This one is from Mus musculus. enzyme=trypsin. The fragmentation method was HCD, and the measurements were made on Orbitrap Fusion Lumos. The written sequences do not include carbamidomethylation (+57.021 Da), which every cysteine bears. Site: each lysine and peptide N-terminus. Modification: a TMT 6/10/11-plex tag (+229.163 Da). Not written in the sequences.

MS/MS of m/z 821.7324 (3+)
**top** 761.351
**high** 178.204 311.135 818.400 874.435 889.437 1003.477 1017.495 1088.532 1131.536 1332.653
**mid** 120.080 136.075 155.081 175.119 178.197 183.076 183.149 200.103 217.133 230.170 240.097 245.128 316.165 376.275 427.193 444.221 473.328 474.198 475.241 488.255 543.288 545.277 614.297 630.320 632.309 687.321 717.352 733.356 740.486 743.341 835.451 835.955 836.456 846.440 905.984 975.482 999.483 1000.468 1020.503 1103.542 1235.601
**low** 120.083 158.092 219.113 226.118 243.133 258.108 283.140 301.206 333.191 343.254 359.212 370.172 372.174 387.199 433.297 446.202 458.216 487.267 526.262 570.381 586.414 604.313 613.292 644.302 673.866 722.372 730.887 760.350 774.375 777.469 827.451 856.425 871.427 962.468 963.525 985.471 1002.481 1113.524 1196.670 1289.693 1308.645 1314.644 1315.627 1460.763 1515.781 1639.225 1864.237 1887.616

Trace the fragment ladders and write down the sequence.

Taking the precursor at m/z 821.7324 with its charge of 3+, we get a neutral mass of 2462.175 Da.

The y ladder begins at 19.018 (water plus a proton) and is read from the C-terminus:
y1 175.119: +156.101 = R
y3 387.199: +212.080 = perhaps D + P (order unknown)
y4 444.221: +57.022 = G
y5 543.288: +99.067 = V
y6 630.320: +87.032 = S
y7 717.352: +87.032 = S
y8 818.400: +101.048 = T
y9 889.437: +71.037 = A
y10 1017.495: +128.058 = Q
y11 1088.532: +71.037 = A
y12 1235.601: +147.069 = F
y13 1332.653: +97.052 = P
From the final y ion to the full peptide (MH+): 1130.53 = a stretch that the mass alone does not identify

Reading from the N-terminal end, the b series starts at a proton (1.007):
b1 359.212: +358.205 = E with the terminal +229.16
b2 488.255: +129.043 = E
b3 545.277: +57.022 = G
b4 632.309: +87.032 = S
b5 761.351: +129.042 = E
b6 874.435: +113.084 = L/I
b7 1003.477: +129.042 = E
b8 1131.536: +128.059 = Q

Reading, N- to C-terminus: EEGSELEQPFAQATSSVG<212.080>R (unresolved stretches are given as masses). Any L could be I.

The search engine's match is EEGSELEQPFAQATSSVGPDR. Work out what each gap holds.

- PD: calculated 212.080, observed 212.080
Total: 2462.176 Da calculated, 2462.175 Da from the precursor.

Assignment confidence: 0.99
Fragment annotation: 120.08 = F immonium, 155.08 = internal GP, 158.09 = y1-NH3, 175.12 = y1, 200.10 = internal AQ, 217.13 = internal PF-CO, 219.11 = internal FA, 226.12 = internal QP, 230.17 = cleaved tag, 240.10 = internal EQ-H2O, 243.13 = internal EL, 245.13 = internal PF, 258.11 = internal EQ, 316.17 = internal PFA, 359.21 = b1, 370.17 = y3-NH3, 372.17 = internal ELE, 387.20 = y3, 427.19 = y4-NH3, 444.22 = y4, 488.26 = b2, 526.26 = y5-NH3, 543.29 = y5, 545.28 = b3, 604.31 = a4, 613.29 = y6-NH3, 614.30 = b4-H2O, 630.32 = y6, 632.31 = b4, 717.35 = y7, 733.36 = a5, 743.34 = b5-H2O, 761.35 = b5, 818.40 = y8, 846.44 = a6, 856.43 = b6-H2O, 871.43 = y9-H2O, 874.44 = b6, 889.44 = y9, 975.48 = a7, 985.47 = b7-H2O, 999.48 = y10-H2O, 1000.47 = y10-NH3, 1003.48 = b7, 1017.50 = y10, 1088.53 = y11, 1103.54 = a8, 1113.52 = b8-H2O, 1131.54 = b8, 1235.60 = y12, 1314.64 = y13-H2O, 1315.63 = y13-NH3, 1332.65 = y13